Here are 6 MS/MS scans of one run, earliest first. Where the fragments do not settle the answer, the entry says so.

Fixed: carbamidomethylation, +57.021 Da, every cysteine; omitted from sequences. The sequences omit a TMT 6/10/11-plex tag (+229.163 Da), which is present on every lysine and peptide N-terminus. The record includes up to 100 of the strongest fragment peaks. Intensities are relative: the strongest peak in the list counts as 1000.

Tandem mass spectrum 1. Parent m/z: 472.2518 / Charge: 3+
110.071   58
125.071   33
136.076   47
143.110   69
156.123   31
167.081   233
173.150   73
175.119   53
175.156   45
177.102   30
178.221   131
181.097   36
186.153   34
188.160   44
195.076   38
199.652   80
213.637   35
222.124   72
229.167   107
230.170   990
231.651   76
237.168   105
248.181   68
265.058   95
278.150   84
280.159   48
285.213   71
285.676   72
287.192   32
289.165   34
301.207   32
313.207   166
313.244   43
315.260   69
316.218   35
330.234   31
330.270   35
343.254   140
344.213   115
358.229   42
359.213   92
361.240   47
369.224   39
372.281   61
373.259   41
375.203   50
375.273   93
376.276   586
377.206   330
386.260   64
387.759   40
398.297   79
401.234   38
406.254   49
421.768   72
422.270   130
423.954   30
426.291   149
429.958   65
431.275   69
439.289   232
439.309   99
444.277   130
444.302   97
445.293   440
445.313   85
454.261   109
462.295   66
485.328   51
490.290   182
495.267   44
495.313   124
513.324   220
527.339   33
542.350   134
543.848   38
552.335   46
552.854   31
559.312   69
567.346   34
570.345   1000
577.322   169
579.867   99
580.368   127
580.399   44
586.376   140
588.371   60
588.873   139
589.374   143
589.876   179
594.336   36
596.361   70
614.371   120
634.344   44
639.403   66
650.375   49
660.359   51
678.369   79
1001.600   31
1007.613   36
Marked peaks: 376.28 [y1], 237.17 [y2^2], 377.21 [b1], 490.29 [b2], 577.32 [b3], 678.37 [b4], 542.35 [y3-H3PO4], 639.40 [y4-H3PO4], 426.29 [b2-CH4SO], 513.32 [b3-CH4SO], 559.31 [b3-H2O], 614.37 [b4-CH4SO], 660.36 [b4-H2O], 462.30 [a2], 650.38 [a4], 230.17 [cleaved tag]
Proposed sequence: M(+15.99)ISTPS(+79.97)PK - 98%
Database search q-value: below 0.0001 | Protein match: Nuclear cap-binding protein subunit 3 (Ncbp3, Q8BZR9) | Location: 405-412 | Neutral mass: 1413.734 Da

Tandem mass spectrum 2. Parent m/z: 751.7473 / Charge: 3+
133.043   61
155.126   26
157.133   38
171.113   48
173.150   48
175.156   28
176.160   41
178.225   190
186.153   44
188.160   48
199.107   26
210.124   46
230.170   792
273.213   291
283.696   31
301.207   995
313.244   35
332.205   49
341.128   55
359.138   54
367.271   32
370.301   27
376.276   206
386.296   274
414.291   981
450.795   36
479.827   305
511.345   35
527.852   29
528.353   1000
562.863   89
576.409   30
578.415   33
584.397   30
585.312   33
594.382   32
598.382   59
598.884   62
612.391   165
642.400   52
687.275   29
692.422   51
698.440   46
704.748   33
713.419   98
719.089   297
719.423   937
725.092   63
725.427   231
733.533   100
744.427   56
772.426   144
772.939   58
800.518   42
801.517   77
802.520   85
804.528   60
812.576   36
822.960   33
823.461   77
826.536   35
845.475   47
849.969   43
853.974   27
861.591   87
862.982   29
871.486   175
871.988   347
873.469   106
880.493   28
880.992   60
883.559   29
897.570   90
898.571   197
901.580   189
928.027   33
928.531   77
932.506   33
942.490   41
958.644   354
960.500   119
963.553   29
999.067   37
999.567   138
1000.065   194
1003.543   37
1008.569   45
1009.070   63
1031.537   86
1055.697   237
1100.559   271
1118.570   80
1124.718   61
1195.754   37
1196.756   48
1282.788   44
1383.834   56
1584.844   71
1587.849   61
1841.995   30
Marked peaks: 376.28 [y1], 733.53 [y2], 367.27 [y2^2], 861.59 [y3], 958.64 [y4], 479.83 [y4^2], 1055.70 [y5], 528.35 [y5^2], 301.21 [b1], 414.29 [b2], 511.35 [b3], 612.39 [b4], 772.43 [b5], 873.47 [b6], 960.50 [b7], 1031.54 [b8], 1124.72 [y6-H3PO4], 562.86 [y6-H3PO4^2], 1195.75 [y7-H3PO4], 598.38 [y7-H3PO4^2], 1282.79 [y8-H3PO4], 1383.83 [y9-H3PO4], 692.42 [y9-H3PO4^2], 822.96 [y11-H3PO4^2], 871.49 [y12-H3PO4^2], 928.03 [y13-H3PO4^2], 594.38 [b4-H2O], 942.49 [b7-H2O], 1100.56 [b9-H3PO4], 273.21 [a1], 386.30 [a2], 584.40 [a4], 744.43 [a5], 845.48 [a6], 932.51 [a7], 1003.54 [a8], 719.09 [prec-H3PO4^3], 171.11 [int PT-CO], 199.11 [int PT], 341.13 [int PTC-H2O], 359.14 [int PTC], 133.04 [immonium C(cam)], 230.17 [cleaved tag], 598.88 [y7-H3PO4^2+i], 871.99 [y12-H3PO4^2+i], 1196.76 [y7-H3PO4+i]
Proposed sequence: ALPTCTSAS(+79.97)PPQKK - 99%
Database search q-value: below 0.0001 | Neutral mass: 2252.220 Da

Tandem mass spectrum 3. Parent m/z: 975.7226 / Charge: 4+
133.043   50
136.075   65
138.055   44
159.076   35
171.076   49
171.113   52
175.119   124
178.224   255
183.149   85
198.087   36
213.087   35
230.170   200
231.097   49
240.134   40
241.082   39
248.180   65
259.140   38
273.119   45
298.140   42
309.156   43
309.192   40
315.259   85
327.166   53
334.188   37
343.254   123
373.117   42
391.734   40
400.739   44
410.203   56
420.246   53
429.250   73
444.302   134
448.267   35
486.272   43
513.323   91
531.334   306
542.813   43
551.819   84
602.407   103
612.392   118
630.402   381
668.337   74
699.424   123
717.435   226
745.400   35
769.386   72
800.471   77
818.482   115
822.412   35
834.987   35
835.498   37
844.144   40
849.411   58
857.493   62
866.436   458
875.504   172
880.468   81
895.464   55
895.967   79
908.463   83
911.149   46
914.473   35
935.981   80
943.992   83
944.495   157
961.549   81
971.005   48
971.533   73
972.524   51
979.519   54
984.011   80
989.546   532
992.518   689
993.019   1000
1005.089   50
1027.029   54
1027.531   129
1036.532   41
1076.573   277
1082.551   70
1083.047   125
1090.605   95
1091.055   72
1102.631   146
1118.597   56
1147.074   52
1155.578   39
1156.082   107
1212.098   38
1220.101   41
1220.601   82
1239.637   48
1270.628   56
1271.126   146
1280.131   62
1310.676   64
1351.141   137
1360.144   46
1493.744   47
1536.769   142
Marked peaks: 175.12 [y1], 668.34 [y5], 769.39 [y6], 866.44 [y7], 979.52 [y8], 1076.57 [y9], 1239.64 [y10], 1310.68 [y11], 1536.77 [y13], 895.46 [y15^2], 943.99 [y16^2], 992.52 [y17^2], 343.25 [b1], 444.30 [b2], 531.33 [b3], 630.40 [b4], 717.44 [b5], 818.48 [b6], 875.50 [b7], 989.55 [b8], 1102.63 [b9], 259.14 [y2-NH3], 849.41 [y7-NH3], 984.01 [y17-NH3^2], 1027.03 [y18-H3PO4^2], 1091.06 [y19-H3PO4^2], 1155.58 [y20-H3PO4^2], 1220.10 [y21-H3PO4^2], 1270.63 [y22-H3PO4^2], 513.32 [b3-H2O], 612.39 [b4-H2O], 699.42 [b5-H2O], 800.47 [b6-H2O], 857.49 [b7-H2O], 971.53 [b8-H2O], 972.52 [b8-NH3], 315.26 [a1], 602.41 [a4], 961.55 [a8], 159.08 [int TG], 213.09 [int TE-H2O], 231.10 [int TE], 273.12 [int TGN], 298.14 [int PEA], 309.16 [int PTQ-H2O], 327.17 [int PTQ], 448.27 [int PPPR], 133.04 [immonium C(cam)], 136.08 [immonium Y], 230.17 [cleaved tag], 895.97 [y15^2+i], 944.50 [y16^2+i], 993.02 [y17^2+i], 1027.53 [y18-H3PO4^2+i], 1220.60 [y21-H3PO4^2+i], 1271.13 [y22-H3PO4^2+i]
Proposed sequence: ITSVSTGNLCTEEQS(+79.97)PPPRPEAYPIPTQTYTR - 99%
Protein match: Afadin (Afdn, Q9QZQ1) | Location: 1197-1228 | Neutral mass: 3898.861 Da

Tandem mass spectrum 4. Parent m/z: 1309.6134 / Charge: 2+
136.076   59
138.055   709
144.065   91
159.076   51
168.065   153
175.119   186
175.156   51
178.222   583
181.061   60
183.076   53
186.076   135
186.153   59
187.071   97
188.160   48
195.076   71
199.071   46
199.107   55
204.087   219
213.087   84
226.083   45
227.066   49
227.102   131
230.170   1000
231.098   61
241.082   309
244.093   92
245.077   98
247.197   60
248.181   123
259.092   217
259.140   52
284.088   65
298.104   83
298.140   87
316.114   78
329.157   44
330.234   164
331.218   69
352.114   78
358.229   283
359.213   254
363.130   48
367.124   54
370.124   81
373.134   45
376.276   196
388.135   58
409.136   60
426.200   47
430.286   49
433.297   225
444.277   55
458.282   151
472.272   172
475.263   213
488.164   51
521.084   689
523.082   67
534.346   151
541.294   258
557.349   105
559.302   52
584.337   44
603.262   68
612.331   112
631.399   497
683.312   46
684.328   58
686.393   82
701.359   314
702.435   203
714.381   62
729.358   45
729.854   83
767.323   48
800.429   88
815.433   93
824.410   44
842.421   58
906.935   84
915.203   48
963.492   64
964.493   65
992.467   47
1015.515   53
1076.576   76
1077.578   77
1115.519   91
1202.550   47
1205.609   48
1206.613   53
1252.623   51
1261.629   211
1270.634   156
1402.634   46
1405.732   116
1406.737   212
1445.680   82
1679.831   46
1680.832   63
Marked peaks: 175.12 [y1], 475.26 [y4], 701.36 [y6], 800.43 [y7], 963.49 [y8], 1076.58 [y9], 1205.61 [y10], 1405.73 [y12], 358.23 [b1], 472.27 [b2], 259.14 [y2-NH3], 684.33 [y6-NH3], 541.29 [b3-H3PO4], 612.33 [b4-H3PO4], 842.42 [b6-H3PO4], 1115.52 [b9-H3PO4], 1202.55 [b10-H3PO4], 330.23 [a1], 444.28 [a2], 136.08 [immonium Y], 230.17 [cleaved tag], 964.49 [y8+i], 1077.58 [y9+i], 1206.61 [y10+i]
Proposed sequence: QNS(+79.97)ATESADSIEIYVPEAQTR - 55%; else QNSAT(+79.97)ESADSIEIYVPEAQTR - 30%; else QNSATES(+79.97)ADSIEIYVPEAQTR - 15%
Protein match: Disks large-associated protein 4 (Dlgap4, B1AZP2) | Location: 971-991 | Neutral mass: 2617.212 Da

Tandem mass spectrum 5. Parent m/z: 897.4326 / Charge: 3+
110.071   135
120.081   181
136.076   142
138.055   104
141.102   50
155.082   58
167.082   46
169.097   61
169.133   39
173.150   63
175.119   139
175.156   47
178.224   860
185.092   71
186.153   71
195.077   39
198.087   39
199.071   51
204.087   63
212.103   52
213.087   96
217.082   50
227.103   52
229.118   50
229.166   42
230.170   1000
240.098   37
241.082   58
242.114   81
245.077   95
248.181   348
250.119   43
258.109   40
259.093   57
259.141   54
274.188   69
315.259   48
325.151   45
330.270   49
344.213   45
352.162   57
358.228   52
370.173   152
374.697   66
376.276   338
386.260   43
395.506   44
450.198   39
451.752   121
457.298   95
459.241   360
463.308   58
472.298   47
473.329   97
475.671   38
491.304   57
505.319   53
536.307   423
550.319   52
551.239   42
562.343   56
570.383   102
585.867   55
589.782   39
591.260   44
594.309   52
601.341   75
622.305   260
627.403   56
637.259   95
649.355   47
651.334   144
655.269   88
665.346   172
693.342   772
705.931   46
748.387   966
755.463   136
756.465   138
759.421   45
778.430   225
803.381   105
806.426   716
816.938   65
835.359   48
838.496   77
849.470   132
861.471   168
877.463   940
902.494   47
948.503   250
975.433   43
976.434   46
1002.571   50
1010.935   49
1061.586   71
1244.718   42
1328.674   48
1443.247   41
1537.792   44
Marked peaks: 376.28 [y1], 536.31 [y2], 651.33 [y3], 748.39 [y4], 374.70 [y4^2], 861.47 [y5], 948.50 [y6], 1061.59 [y7], 344.21 [b2], 459.24 [b3], 622.31 [b4], 693.34 [b5], 806.43 [b6], 877.46 [b7], 594.31 [a4], 665.35 [a5], 778.43 [a6], 849.47 [a7], 141.10 [int AP-CO], 155.08 [int PG], 169.10 [int AP], 185.09 [int PD-CO], 213.09 [int PD], 229.12 [int DL], 136.08 [immonium Y], 230.17 [cleaved tag]
Proposed sequence: GGDYALAPGS(+79.97)QTSDLSLPDCK - 55%; else GGDYALAPGSQT(+79.97)SDLSLPDCK - 25%; else GGDYALAPGSQTS(+79.97)DLSLPDCK - 15%
Neutral mass: 2689.276 Da

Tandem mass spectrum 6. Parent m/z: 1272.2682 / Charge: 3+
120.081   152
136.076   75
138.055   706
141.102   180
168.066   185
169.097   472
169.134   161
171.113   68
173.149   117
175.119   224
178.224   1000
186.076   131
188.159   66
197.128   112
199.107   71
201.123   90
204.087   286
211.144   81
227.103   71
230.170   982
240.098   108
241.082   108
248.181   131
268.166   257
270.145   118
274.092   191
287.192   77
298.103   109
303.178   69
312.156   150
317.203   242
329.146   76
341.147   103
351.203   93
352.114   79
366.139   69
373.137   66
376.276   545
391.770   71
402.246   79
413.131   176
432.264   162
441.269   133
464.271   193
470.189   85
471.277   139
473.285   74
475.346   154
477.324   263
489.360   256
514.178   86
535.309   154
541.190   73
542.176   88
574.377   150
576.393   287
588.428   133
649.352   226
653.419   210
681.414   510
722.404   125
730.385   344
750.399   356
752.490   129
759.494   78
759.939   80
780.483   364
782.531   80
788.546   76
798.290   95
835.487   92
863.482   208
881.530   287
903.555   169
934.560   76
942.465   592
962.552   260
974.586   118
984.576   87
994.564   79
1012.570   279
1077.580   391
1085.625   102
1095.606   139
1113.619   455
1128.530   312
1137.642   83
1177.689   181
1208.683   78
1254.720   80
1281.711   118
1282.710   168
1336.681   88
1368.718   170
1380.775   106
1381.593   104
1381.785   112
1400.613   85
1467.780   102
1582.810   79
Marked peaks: 175.12 [y1], 303.18 [y2], 402.25 [y3], 473.29 [y4], 730.39 [y6], 942.47 [y8], 1128.53 [y10], 287.19 [b1], 471.28 [b3], 681.41 [b5], 780.48 [b6], 881.53 [b7], 1012.57 [b8], 1113.62 [b9], 1281.71 [b11], 1380.78 [b12], 994.56 [b8-H2O], 1095.61 [b9-H2O], 653.42 [a5], 752.49 [a6], 984.58 [a8], 1085.63 [a9], 268.17 [int PAV], 270.15 [int TPA], 312.16 [int PVD], 329.15 [int QEA], 341.15 [int PDQ], 373.14 [int DQE], 470.19 [int EPDQ], 230.17 [cleaved tag], 1282.71 [b11+i], 1381.79 [b12+i]
Proposed sequence: GPSPLVTMTPAVPAVT(+79.97)PVDEESSDGEPDQEAVQR - 45%; else GPSPLVTMTPAVPAVTPVDEESS(+79.97)DGEPDQEAVQR - 25%; else GPSPLVTMTPAVPAVTPVDEES(+79.97)SDGEPDQEAVQR - 20%
Protein match: Serine/threonine-protein kinase SIK3 (Sik3, Q6P4S6) | Location: 570-603 | Neutral mass: 3813.783 Da

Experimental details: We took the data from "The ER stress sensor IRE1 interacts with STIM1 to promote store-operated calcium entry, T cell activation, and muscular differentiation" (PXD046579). In terms of species, the sample is from Mus musculus. Sample details: strain: mouse embryonic fibroblasts; material: cells; medium: 25 mM glucose medium; extract: Fe-NTA phosphopeptide enrichment; mixed genotypes: IRE1 knockout and IRE1 knockout with IRE1-HA re-expression. The digesting enzyme was trypsin. Acquisition details: instrument Orbitrap Fusion Lumos, fragmentation HCD.